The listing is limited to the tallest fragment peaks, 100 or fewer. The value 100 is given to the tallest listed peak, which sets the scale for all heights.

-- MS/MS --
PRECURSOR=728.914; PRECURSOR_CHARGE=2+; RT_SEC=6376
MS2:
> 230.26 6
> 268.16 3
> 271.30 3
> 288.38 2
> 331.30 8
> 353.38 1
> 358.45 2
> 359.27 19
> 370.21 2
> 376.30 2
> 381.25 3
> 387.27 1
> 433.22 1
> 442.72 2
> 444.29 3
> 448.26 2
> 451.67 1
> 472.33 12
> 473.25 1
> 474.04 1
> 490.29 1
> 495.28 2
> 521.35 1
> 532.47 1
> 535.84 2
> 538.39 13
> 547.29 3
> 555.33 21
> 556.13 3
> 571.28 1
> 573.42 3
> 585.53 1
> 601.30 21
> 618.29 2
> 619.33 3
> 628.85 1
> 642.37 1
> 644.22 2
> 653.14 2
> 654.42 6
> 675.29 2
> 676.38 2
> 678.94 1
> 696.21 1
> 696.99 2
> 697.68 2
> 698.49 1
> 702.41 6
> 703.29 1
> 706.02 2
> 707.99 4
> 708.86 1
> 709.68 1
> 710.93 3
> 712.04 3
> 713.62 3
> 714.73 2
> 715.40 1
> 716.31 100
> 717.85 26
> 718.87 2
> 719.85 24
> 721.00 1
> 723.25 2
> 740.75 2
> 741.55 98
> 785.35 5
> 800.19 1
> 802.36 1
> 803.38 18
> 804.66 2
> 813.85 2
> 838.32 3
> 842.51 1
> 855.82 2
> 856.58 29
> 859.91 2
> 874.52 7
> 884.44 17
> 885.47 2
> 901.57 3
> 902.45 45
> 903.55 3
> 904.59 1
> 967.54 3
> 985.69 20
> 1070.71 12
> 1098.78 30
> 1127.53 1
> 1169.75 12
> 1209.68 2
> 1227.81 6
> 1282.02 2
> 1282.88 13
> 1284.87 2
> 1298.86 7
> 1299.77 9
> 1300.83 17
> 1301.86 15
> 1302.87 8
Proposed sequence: [+229.1629]-ELEDSVPAVLR
Probability correct: 99%
Next best: none close
Calculated mass: 1455.8136 Da
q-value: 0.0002
Source protein: Rho-GAP domain-containing protein (PAPYR_6934, A0ABQ8UE87)
Location: 141-151
Taxon: Paratrimastix pyriformis
Peaks accounted for:
555.33  y_5
654.42  y_6
741.55  y_7
856.58  y_8
985.69  y_9
1098.78  y_10
359.27  b_1
472.33  b_2
601.30  b_3
716.31  b_4
803.38  b_5
902.45  b_6
1070.71  b_8
1169.75  b_9
1282.88  b_10
271.30  y_2-NH3
538.39  y_5-NH3
967.54  y_9-H2O
785.35  b_5-H2O
884.44  b_6-H2O
331.30  a_1
444.29  a_2
573.42  a_3
874.52  a_6
719.85  precursor-H2O^2
473.25  b_2 13C
885.47  b_6-H2O 13C
903.55  b_6 13C

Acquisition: The specimen is from Paratrimastix pyriformis. Sample details: material: cells; tmt channels: differential centrifugation subcellular fractions (LOPIT). The protease here was trypsin. Instrument: Orbitrap Fusion (fragmentation by CID). The fragment scans are low resolution (about ±0.5 m/z).